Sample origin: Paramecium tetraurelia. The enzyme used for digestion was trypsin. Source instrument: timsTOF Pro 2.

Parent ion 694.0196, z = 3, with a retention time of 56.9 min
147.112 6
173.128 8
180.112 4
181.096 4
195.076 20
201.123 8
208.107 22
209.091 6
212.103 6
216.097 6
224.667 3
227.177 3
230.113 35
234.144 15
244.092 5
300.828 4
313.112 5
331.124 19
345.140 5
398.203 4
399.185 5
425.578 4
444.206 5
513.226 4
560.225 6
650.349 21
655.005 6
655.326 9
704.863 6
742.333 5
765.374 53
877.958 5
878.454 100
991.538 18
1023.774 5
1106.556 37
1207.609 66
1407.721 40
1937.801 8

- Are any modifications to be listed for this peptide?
  The answer is no.

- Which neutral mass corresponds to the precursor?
  Subtract 1.00728 from the m/z and multiply the result by 3: 2079.037 Da.

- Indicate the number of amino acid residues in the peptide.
  It contains 19 residues.

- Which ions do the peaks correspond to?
  y_1 147.112
int(IS-CO) 173.128
int(IS) 201.123
b_2-H2O 212.103
int(SQ) 216.097
int(IL) 227.177
b_2 230.113
int(QD) 244.092
int(QDS-H2O) 313.112
int(QDS) 331.124
b_3 345.140
int(DSQI) 444.206
b_5 560.225
y_6 650.349
b_7-H2O 742.333
y_7 765.374
y_8 878.454
y_9 991.538
y_10 1106.556
y_11 1207.609
y_13 1407.721

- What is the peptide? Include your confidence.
  TQDSQISITDILDSNSSKK (99%)

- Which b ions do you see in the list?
  b2, b3 and b5.